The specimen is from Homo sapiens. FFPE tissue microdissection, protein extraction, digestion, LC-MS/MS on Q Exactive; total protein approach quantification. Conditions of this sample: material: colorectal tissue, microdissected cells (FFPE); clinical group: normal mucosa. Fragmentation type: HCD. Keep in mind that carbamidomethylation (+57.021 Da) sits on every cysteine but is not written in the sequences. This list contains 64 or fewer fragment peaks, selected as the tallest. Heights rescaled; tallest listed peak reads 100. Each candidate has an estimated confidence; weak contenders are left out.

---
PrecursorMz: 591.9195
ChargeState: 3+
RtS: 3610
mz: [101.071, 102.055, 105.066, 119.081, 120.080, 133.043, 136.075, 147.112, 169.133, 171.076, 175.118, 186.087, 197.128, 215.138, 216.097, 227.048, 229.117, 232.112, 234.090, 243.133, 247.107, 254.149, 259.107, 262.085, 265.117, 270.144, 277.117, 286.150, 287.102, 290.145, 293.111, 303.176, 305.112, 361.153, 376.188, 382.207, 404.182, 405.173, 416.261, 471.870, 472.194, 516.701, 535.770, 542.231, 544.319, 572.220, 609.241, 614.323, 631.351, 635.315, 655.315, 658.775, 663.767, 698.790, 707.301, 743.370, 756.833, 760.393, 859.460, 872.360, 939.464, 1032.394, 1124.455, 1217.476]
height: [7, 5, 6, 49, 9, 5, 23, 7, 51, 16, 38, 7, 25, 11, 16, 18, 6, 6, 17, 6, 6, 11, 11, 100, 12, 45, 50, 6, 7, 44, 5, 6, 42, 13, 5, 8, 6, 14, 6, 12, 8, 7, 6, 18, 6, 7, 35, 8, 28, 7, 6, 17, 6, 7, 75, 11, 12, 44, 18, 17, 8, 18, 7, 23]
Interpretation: TCVPVGQCGCLHDDR
Confidence: very strong
Mods: only the fixed ones | Molecular formula: C69H112N24O25S3 | Calculated monoisotopic mass: 1772.7393 Da | Bonds covered: 11 of 14 | Source protein: IgGFc-binding protein (FCGBP, Q9Y6R7) | Protein's organism: Homo sapiens | Precursor neutral mass: 1772.737 Da
Peak labels: 101.071: imm. Q, 133.043: imm. C(cam), 169.133: VP-CO internal, 175.118: y1, 186.087: GQ internal, 197.128: VP internal, 234.090: a2, 254.149: PVG internal, 262.085: b2, 290.145: y2, 361.153: b3, 382.207: PVGQ internal, 405.173: y3, 471.870: y12(3+), 516.701: y8(2+), 542.231: y4, 572.220: y9-NH3(2+), 609.241: y10(2+), 655.315: y5, 658.775: y11(2+), 698.790: y12-NH3(2+), 707.301: y12(2+), 756.833: y13(2+), 872.360: y7, 1032.394: y8, 1217.476: y10